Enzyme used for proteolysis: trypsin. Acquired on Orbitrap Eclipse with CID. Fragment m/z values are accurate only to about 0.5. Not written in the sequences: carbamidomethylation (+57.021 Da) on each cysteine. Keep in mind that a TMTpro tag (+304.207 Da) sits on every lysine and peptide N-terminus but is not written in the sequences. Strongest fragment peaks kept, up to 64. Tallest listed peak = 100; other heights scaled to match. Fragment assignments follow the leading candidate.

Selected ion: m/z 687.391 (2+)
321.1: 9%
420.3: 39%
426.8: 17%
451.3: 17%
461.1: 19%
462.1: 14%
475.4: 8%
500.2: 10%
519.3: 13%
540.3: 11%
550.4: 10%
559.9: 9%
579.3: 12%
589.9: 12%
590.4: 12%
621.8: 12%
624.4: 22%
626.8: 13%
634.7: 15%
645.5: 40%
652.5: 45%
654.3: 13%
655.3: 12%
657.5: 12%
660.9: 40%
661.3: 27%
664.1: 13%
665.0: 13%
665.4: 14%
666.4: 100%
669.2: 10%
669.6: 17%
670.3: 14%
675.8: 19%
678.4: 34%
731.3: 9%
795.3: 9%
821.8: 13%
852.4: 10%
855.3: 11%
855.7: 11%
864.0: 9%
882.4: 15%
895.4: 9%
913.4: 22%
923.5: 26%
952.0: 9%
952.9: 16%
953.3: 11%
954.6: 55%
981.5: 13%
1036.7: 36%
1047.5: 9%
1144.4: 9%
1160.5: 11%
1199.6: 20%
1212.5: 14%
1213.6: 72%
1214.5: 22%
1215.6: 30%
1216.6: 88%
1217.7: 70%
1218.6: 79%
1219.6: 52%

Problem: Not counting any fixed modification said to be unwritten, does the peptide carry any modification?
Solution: Modifications to report: none.

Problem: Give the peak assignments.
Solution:
m/z 451.3: y3
m/z 579.3: y5
m/z 954.6: y8
m/z 420.3: b1
m/z 519.3: b2
m/z 852.4: b5
m/z 923.5: b6
m/z 1036.7: b7
m/z 1199.6: b8
m/z 654.3: a3
m/z 678.4: precursor-H2O²⁺

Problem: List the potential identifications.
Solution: DVYLGALYR, 0.99

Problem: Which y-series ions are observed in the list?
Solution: y3, y5 and y8.

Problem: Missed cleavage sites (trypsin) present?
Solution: The peptide contains none.

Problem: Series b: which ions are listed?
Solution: b1, b2, b5, b6, b7 and b8.